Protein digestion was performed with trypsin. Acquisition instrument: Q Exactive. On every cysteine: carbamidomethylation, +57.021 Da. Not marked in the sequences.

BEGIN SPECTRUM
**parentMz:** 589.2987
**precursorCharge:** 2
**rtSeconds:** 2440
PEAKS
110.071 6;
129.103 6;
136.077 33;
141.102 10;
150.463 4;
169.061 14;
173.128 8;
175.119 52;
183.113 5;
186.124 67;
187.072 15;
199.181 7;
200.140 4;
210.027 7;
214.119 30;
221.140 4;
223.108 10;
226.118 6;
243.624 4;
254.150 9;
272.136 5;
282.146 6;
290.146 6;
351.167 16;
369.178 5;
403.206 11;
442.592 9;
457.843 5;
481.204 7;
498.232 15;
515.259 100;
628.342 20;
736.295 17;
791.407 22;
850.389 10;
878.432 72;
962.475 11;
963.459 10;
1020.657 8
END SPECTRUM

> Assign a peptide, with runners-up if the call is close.
EGISYIPQDR
Match probability: 0.99

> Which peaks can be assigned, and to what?
y1 175.119, y2 290.146, y4 515.259, y5 628.342, y6 791.407, y7 878.432, b2 187.072, y2-18 272.136, y4-17 498.232, b2-18 169.061, b3-18 282.146, b4-18 369.178, PQ internal 226.118, immonium Y 136.077

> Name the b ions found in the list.
b2.

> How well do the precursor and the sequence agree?
Calculated m/z: 589.2960; error: +4.5 ppm.

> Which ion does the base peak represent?
m/z 515.259: y4, the last 4 residues (PQDR), charge 1+.